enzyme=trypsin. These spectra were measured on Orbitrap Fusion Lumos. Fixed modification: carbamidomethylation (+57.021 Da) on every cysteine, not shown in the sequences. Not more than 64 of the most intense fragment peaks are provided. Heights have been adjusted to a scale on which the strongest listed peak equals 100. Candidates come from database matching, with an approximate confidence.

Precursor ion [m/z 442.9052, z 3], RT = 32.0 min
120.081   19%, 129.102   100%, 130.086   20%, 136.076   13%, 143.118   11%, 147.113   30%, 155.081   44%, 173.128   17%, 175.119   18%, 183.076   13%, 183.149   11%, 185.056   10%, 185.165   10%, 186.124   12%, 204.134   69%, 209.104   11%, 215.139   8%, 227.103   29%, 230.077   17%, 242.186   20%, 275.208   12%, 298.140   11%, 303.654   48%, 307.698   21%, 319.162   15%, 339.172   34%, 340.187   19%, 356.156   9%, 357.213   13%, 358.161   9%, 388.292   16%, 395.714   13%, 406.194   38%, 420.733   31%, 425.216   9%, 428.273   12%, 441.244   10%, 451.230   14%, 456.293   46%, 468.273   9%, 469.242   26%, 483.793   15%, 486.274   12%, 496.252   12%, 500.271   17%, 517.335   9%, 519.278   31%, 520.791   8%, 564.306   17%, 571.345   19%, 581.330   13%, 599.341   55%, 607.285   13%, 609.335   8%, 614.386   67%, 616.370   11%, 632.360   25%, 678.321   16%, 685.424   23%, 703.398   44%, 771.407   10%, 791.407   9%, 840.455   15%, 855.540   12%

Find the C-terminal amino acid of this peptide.
Lysine, K.

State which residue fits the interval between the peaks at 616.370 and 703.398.
Peak-to-peak difference 87.028; matches serine (S), residue mass 87.032.

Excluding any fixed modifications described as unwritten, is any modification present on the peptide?
No.

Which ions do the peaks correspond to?
y1 147.113
y2 204.134
y3 319.162
y6 616.370
y7 703.398
y8 840.455
y8^2 420.733
y10^2 520.791
y11^2 564.306
y1-H2O 129.102
y1-NH3 130.086
y2-H2O 186.124
y6-NH3 599.341
y9-H2O^2 468.273
b2-NH3 183.076
b4-H2O 356.156
b5-H2O 469.242
b6-NH3 607.285
b6-H2O^2 303.654
SSLH internal 425.216

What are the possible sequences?
QASSLHSLIADGK
Estimated confidence: very strong, 99%
Could also be: -

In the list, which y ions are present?
y1, y2, y3, y6, y7, y8, y10 and y11.